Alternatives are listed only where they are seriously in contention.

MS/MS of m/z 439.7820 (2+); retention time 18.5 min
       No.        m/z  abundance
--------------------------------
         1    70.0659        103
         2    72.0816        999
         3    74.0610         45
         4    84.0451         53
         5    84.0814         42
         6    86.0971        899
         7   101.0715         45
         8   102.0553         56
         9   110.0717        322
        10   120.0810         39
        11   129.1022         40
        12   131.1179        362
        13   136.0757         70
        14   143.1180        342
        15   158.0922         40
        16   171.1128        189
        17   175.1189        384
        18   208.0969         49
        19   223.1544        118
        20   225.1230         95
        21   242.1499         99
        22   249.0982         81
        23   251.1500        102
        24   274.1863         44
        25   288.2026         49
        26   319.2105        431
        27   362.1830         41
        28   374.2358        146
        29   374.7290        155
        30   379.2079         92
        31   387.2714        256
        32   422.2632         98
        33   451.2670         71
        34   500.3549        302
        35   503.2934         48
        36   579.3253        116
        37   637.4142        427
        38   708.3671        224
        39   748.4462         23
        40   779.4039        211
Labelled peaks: y1 175.1189 | y2 274.1863 | y3 387.2714 | y4 500.3549 | y5 637.4142 | y5²⁺ 319.2105 | b2 242.1499 | b3 379.2079 | y1-NH3 158.0922 | y6-NH3 748.4462 | y6-NH3²⁺ 374.7290 | b2-NH3 225.1230 | b3-NH3 362.1830 | HI-CO internal 223.1544 | HI internal 251.1500 | imm(V) 72.0816 | imm(Q-NH3) 84.0451 | imm(L/I) 86.0971 | imm(Q) 101.0715 | imm(H) 110.0717
Top candidate: LQHILVR, probability 99%
Molecular formula: C40H71N13O9 | Calculated mass: 877.5498 Da | Share of listed intensity explained: 67% | Source protein: Acetolactate synthase (CCNA_02185, A0A0H3CA17) | Protein positions: 59-65 | Organism: Caulobacter vibrioides
Further peaks fit a co-eluting peptide: VAEQYLR (2+, m/z 439.74): b2 171.1128 | y2 288.2026 | y3 451.2670 | y4 579.3253 | y5 708.3671 | y6 779.4039

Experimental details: Taxonomy: Caulobacter vibrioides. The sample: strain: NA1000 derivative; material: cells; extract: anti-FLAG co-immunoprecipitation after formaldehyde crosslinking. Digestion protease: trypsin. MS2 spectra: HCD, acquired on Q Exactive Plus.